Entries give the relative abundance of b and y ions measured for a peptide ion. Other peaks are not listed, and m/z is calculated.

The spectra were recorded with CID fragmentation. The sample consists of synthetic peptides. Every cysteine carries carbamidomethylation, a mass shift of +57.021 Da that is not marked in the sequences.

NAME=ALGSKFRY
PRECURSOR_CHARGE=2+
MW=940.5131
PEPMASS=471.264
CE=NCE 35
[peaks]
(182.081, 200) "y1+"
(185.128, 140) "b2+"
(242.150, 50) "b3+"
(307.176, 30) "y4++"
(329.182, 30) "b4+"
(338.182, 60) "y2+"
(350.692, 80) "y5++"
(379.203, 1000) "y6++"
(380.727, 330) "b7++"
(435.745, 190) "y7++"
(457.277, 80) "b5+"
(485.251, 270) "y3+"
(604.345, 30) "b6+"
(613.346, 150) "y4+"
(700.378, 110) "y5+"
(757.399, 560) "y6+"
(760.446, 90) "b7+"
//

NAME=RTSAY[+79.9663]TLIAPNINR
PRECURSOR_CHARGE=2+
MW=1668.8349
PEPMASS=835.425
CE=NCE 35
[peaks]
(258.156, 70) "b2+"
(289.162, 20) "y2+"
(345.188, 50) "b3+"
(402.246, 30) "y3+"
(416.225, 20) "b4+"
(455.777, 10) "y8++"
(516.289, 30) "y4+"
(577.784, 10) "b10++"
(613.342, 1000) "y5+"
(659.255, 40) "b5+"
(684.379, 930) "y6+"
(691.347, 10) "b12++"
(748.369, 20) "b13++"
(757.374, 10) "y13++"
(760.303, 40) "b6+"
(797.463, 190) "y7+"
(873.387, 120) "b7+"
(910.547, 60) "y8+"
(986.471, 760) "b8+"
(1011.595, 80) "y9+"
(1057.508, 840) "b9+"
(1154.561, 10) "b10+"
(1254.624, 50) "y10+"
(1268.604, 40) "b11+"
(1325.661, 150) "y11+"
(1381.688, 50) "b12+"
(1412.693, 300) "y12+"
(1495.730, 90) "b13+"
(1513.741, 50) "y13+"
//

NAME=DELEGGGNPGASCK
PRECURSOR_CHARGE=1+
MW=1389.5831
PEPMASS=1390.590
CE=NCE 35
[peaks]
(465.213, 20) "y4+"
(487.203, 20) "b4+"
(522.234, 40) "y5+"
(601.246, 180) "b6+"
(619.287, 1000) "y6+"
(733.330, 80) "y7+"
(772.311, 30) "b8+"
(790.351, 90) "y8+"
(847.373, 90) "y9+"
(869.364, 30) "b9+"
(904.394, 270) "y10+"
(926.385, 20) "b10+"
(997.422, 70) "b11+"
(1033.437, 60) "y11+"
(1084.454, 20) "b12+"
(1146.521, 100) "y12+"
(1244.485, 20) "b13+"
(1275.563, 90) "y13+"
//

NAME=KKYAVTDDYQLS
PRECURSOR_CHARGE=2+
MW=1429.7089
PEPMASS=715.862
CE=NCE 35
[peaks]
(219.134, 10) "y2+"
(257.197, 20) "b2+"
(420.261, 10) "b3+"
(491.298, 50) "b4+"
(510.256, 40) "y4+"
(590.366, 190) "b5+"
(606.798, 260) "b10++"
(625.283, 10) "y5+"
(651.814, 20) "y11++"
(663.340, 1000) "b11++"
(691.414, 70) "b6+"
(806.441, 90) "b7+"
(841.357, 60) "y7+"
(921.468, 180) "b8+"
(940.426, 10) "y8+"
(1011.463, 10) "y9+"
(1084.531, 60) "b9+"
(1174.526, 10) "y10+"
(1212.589, 80) "b10+"
(1302.621, 20) "y11+"
//

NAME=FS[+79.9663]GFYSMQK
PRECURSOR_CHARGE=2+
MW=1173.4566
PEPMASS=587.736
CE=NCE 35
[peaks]
(275.171, 60) "y2+"
(315.074, 120) "b2+"
(372.096, 30) "b3+"
(402.191, 40) "y6++"
(406.212, 120) "y3+"
(430.702, 40) "y7++"
(493.244, 1000) "y4+"
(514.201, 100) "y8++"
(519.164, 190) "b4+"
(656.307, 590) "y5+"
(682.227, 100) "b5+"
(769.259, 30) "b6+"
(803.376, 110) "y6+"
(860.397, 370) "y7+"
(900.300, 30) "b7+"
(1027.396, 50) "y8+"
(1028.358, 80) "b8+"
//